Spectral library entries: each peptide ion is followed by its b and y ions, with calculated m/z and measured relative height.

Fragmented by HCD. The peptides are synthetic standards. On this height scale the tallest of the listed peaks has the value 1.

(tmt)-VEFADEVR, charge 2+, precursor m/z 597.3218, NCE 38
175.119:0.600 [y1]
274.187:1.000 [y2]
329.239:0.250 [b1]
403.230:0.610 [y3]
458.281:0.360 [b2]
605.350:0.220 [b3]
676.387:0.150 [b4]
736.362:0.180 [y6]
791.414:0.820 [b5]
865.405:0.190 [y7]
920.456:0.580 [b6]

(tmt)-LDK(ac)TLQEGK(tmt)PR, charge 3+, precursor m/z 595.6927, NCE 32
175.119:0.100 [y1]
272.172:0.140 [y2]
343.254:0.090 [b1]
343.729:0.470 [y4++]
365.221:0.080 [b4++]
408.250:0.040 [y5++]
458.281:0.310 [b2]
472.280:0.050 [y6++]
528.822:0.080 [y7++]
579.346:0.090 [y8++]
628.387:0.130 [b3]
664.398:0.550 [y9++]
686.451:0.100 [y4]
721.912:0.200 [y10++]
729.434:0.250 [b4]
757.453:0.290 [b9++]
815.494:1.000 [y5]
842.518:0.050 [b5]
943.552:0.050 [y6]
1099.620:0.100 [b7]

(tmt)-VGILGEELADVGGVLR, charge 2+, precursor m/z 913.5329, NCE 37
175.119:0.240 [y1]
288.203:0.030 [y2]
329.239:0.280 [b1]
386.260:0.340 [b2]
387.271:0.040 [y3]
444.293:0.030 [y4]
499.344:0.410 [b3]
501.314:0.070 [y5]
600.383:1.000 [y6]
612.428:0.230 [b4]
669.450:0.080 [b5]
715.410:0.050 [y7]
786.447:0.060 [y8]
798.492:0.130 [b6]
899.531:0.160 [y9]
927.535:0.230 [b7]
1028.573:0.100 [y10]
1040.619:0.090 [b8]
1111.656:0.060 [b9]
1157.616:0.050 [y11]
1214.638:0.280 [y12]
1226.683:0.360 [b10]
1325.751:0.040 [b11]
1327.722:0.240 [y13]
1382.773:0.020 [b12]
1439.794:0.050 [b13]
1440.806:0.070 [y14]
1497.827:0.290 [y15]
1538.863:0.030 [b14]
1651.947:0.040 [b15]

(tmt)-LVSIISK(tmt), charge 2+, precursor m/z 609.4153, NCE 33
343.254:1.000 [b1]
376.276:0.250 [y1]
442.323:0.790 [b2]
463.308:0.590 [y2]
529.355:0.380 [b3]
576.392:0.640 [y3]
642.439:0.400 [b4]
689.476:0.230 [y4]
755.523:0.290 [b5]
776.508:0.780 [y5]
842.555:0.110 [b6]
875.576:0.660 [y6]

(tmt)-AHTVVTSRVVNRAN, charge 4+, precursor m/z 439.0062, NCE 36
133.061:0.040 [y1]
219.637:0.510 [b2++]
270.161:0.220 [b3++]
301.207:0.440 [b1]
438.266:0.740 [b2]
458.260:0.130 [y8++]
474.242:0.070 [y4]
508.783:0.520 [y9++]
539.314:0.170 [b3]
558.318:1.000 [y10++]
573.310:0.140 [y5]
607.852:0.330 [y11++]
658.376:0.190 [y12++]
672.379:0.110 [y6]

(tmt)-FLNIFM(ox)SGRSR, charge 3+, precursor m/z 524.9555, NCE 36
175.119:0.118 [y1]
238.140:0.129 [y4++]
262.151:0.059 [y2]
281.656:0.106 [y5++]
355.174:0.012 [y6++]
377.239:0.188 [b1]
428.708:0.012 [y7++]
475.274:0.035 [y4]
490.323:0.247 [b2]
562.306:0.106 [y5]
598.814:0.024 [y10++]
604.366:1.000 [b3]
656.358:0.024 [b9++]
699.874:0.024 [b10++]
717.450:0.541 [b4]
856.409:0.012 [y7]
864.518:0.082 [b5]

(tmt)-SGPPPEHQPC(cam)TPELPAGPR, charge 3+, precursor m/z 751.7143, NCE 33
175.119:0.050 [y1]
272.172:0.030 [y2]
317.202:0.120 [b1]
329.193:0.050 [y3]
374.224:0.830 [b2]
400.230:0.020 [y4]
418.735:0.010 [y8++]
466.245:0.300 [b7++]
471.276:0.340 [b3]
497.283:0.250 [y5]
530.275:0.180 [b8++]
568.329:0.060 [b4]
610.367:0.310 [y6]
665.382:0.010 [b5]
739.410:0.040 [y7]
794.425:1.000 [b6]
836.462:0.450 [y8]
931.484:0.130 [b7]
937.510:0.120 [y9]
1059.542:0.050 [b8]
1097.541:0.110 [y10]
1194.594:0.780 [y11]
1322.652:0.030 [y12]
1459.711:0.010 [y13]

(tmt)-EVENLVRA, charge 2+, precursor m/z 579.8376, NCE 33
246.156:0.110 [y2]
345.224:0.060 [y3]
359.213:0.420 [b1]
458.281:0.140 [b2]
535.314:1.000 [b7++]
572.352:0.400 [y5]
587.324:0.410 [b3]
701.367:0.570 [b4]
800.462:0.240 [y7]
814.451:0.490 [b5]
913.519:0.210 [b6]

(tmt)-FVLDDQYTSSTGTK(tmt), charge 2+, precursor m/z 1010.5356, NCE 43
376.276:0.260 [y1]
377.239:1.000 [b1]
476.307:0.500 [b2]
477.323:0.190 [y2]
534.345:0.190 [y3]
589.391:0.140 [b3]
635.393:0.100 [y4]
704.418:0.240 [b4]
722.425:0.100 [y5]
809.457:0.090 [y6]
819.445:0.300 [b5]
910.504:0.070 [y7]
947.504:0.090 [b6]
1073.568:0.030 [y8]
1110.567:0.030 [b7]
1201.626:0.010 [y9]
1316.653:0.010 [y10]